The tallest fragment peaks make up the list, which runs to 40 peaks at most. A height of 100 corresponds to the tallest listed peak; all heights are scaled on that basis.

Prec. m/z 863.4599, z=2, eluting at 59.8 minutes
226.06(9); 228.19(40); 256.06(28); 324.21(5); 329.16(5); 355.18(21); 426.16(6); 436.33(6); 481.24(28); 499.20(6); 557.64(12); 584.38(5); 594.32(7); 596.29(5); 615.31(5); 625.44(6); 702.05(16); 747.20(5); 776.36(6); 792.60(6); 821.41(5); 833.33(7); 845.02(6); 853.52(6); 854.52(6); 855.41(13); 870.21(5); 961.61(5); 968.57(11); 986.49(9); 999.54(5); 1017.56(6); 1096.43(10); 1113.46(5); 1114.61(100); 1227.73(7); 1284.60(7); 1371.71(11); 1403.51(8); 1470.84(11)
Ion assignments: {"y6": 776.36, "y7": 833.33, "y9": 1017.56, "y10": 1114.61, "y10^2": 557.64, "y11": 1227.73, "y12": 1284.60, "y13": 1371.71, "y14": 1470.84, "b2": 256.06, "b3": 355.18, "b5": 499.20, "y9-H2O": 999.54, "y10-H2O": 1096.43, "b5-H2O": 481.24, "b6-H2O": 594.32, "a2": 228.19, "a6": 584.38, "precursor-H2O^2": 854.52, "precursor-NH3^2": 855.41}
Top candidate: (cam)-VVVSGLPPSGSWQDLK (prob. 0.70)

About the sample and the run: The analysed material came from Homo sapiens. The sample: strain: HEK293 Flp-In T-REx; material: whole cell lysate; medium: SILAC DMEM high glucose with 10% dialyzed FBS; time: 72 h after siRNA transfection; silac mix: TRABD siRNA versus non-targeting siRNA. The enzyme used for digestion was trypsin. Which instrument and fragmentation? Orbitrap Ascend and HCD. The fragment scans are low resolution (about ±0.5 m/z).